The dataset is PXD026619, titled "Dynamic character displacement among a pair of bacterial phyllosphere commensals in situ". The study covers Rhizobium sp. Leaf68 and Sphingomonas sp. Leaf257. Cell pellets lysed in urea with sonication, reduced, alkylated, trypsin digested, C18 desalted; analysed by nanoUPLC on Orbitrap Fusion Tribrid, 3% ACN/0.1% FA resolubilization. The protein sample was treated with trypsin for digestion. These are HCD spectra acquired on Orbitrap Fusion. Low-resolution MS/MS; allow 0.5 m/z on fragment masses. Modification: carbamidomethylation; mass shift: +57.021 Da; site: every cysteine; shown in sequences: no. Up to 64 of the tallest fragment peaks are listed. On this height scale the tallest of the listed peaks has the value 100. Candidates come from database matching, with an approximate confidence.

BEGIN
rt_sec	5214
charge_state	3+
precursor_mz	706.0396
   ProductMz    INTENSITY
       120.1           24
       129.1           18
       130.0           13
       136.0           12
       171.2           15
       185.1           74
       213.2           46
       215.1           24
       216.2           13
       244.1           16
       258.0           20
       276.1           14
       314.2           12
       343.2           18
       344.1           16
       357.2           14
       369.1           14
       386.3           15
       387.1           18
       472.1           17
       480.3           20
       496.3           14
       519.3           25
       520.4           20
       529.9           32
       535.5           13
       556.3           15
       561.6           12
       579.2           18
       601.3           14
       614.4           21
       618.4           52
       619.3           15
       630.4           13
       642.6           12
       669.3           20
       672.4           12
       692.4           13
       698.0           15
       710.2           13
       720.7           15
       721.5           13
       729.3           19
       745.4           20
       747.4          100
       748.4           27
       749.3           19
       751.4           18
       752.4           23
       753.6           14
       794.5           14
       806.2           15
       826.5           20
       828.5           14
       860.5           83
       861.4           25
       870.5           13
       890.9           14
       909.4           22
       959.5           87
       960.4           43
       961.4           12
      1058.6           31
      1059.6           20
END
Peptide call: IVSTSQEVDVVVLEVDQEK
Reliability: 99%
Other contenders: none in contention
Modifications: none
Molecular formula: C91H154N22O35
Monoisotopic mass: 2115.0947 Da
Cleavages seen: 7 of 18
From protein: 30S ribosomal protein S1 (rpsA, A0A147J5T8)
Location: 328-346
Order taken from the database: I1-V2, S3-E7, V8-V12, D16-Q17, E18-K19
Fragment annotation: 185.1 a(2), 213.2 b(2), 276.1 y(2), 386.3 y(3)-H2O, 480.3 b(9)++ or y(8)++, 519.3 y(4), 529.9 y(9)++ or b(10)++, 601.3 y(5)-NH3, 618.4 y(5), 619.3 y(5) isotope, 729.3 y(6)-H2O, 745.4 b(7), 747.4 y(6), 748.4 y(6) isotope, 860.5 y(7), 861.4 y(7) isotope, 959.5 y(8) or b(9), 1058.6 y(9) or b(10)